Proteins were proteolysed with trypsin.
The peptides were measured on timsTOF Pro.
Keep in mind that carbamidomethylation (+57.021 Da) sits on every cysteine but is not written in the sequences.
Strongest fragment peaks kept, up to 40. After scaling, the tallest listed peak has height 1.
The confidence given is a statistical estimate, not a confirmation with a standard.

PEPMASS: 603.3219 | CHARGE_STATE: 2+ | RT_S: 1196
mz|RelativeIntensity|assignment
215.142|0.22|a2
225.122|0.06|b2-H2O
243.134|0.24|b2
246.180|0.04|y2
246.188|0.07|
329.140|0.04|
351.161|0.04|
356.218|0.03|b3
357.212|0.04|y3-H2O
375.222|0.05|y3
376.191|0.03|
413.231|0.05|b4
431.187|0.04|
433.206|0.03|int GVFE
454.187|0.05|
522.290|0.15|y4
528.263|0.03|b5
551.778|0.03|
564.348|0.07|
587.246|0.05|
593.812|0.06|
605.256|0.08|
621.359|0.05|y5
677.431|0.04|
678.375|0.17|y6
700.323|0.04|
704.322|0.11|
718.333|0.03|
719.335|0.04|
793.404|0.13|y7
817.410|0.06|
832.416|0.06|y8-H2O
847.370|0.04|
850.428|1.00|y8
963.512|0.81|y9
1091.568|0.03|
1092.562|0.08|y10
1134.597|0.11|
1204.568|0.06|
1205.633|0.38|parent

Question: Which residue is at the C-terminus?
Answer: The residue is lysine (K).

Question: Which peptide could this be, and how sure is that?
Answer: LEIGDGVFEVK
Confidence in the match: almost certain, 99%